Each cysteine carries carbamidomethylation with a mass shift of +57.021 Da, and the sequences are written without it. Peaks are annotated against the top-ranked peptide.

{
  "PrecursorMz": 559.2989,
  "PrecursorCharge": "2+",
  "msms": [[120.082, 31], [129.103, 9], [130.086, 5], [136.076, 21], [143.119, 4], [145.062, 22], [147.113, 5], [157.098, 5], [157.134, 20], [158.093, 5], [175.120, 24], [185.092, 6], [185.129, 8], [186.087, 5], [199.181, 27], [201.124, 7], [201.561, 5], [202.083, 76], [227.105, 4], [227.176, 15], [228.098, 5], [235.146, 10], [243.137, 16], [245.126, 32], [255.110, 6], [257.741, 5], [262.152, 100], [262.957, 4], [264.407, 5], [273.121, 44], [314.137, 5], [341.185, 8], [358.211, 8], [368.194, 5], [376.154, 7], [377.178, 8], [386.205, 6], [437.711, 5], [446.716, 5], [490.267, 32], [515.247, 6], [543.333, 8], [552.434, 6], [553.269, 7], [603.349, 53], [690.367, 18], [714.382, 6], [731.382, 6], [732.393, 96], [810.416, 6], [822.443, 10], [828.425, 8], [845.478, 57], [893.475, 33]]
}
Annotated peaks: y1 +R = 175.120 | y2 +S = 262.152 | y3 +D = 377.178 | y4 +L = 490.267 | y5 +I = 603.349 | y6 +E = 732.393 | y7 +L = 845.478 | b2 +SG = 145.062 | b3 +G = 202.083 | b4 +A = 273.121 | b5 +L = 386.205 | b6 +E = 515.247 | y1-NH3 = 158.093 | y2-NH3 = 245.126 | y6-H2O = 714.382 | b4-H2O = 255.110 | b5-H2O = 368.194 | a5 = 358.211 | internal-AL-CO = 157.134 | internal-AL = 185.129 | internal-GGA = 186.087 | internal-IL-CO = 199.181 | internal-IL = 227.176 | internal-LE = 243.137
Best candidate: SGGALEILDSR (near certain)
Chemical formula: C46H80N14O18
Theoretical neutral mass: 1116.5775 Da
Matched intensity: 72%
Precursor neutral mass: 1116.583 Da

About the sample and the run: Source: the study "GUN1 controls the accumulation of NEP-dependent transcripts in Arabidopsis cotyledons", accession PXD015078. Species sampled: Arabidopsis thaliana. Proteins were subjected to digestion with trypsin. Instrument used: Q Exactive.